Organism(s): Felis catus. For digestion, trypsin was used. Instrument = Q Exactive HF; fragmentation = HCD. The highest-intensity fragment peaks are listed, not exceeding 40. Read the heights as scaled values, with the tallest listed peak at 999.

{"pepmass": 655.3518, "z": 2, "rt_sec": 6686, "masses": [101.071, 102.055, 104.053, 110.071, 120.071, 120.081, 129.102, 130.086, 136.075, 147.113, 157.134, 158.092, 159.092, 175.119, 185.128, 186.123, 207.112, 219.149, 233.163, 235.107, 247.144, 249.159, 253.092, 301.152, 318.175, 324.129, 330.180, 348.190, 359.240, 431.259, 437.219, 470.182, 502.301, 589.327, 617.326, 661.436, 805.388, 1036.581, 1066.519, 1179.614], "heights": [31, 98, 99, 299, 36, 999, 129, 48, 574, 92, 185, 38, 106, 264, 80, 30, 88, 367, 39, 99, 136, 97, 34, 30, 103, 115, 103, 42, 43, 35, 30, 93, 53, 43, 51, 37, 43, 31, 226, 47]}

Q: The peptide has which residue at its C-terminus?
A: Lysine (K).

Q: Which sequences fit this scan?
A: FVFSLVDAINGK, fairly confident, 90%

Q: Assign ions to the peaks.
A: 120.081 immonium F | 129.102 y1-H2O | 130.086 y1-NH3 | 147.113 y1 | 186.123 y2-H2O | 219.149 a2 | 247.144 b2 | 301.152 y3-NH3 | 318.175 y3 | 330.180 internal FSL-H2O | 348.190 internal FSL | 431.259 y4 | 502.301 y5 | 617.326 y6

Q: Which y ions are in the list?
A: y1, y3, y4, y5 and y6.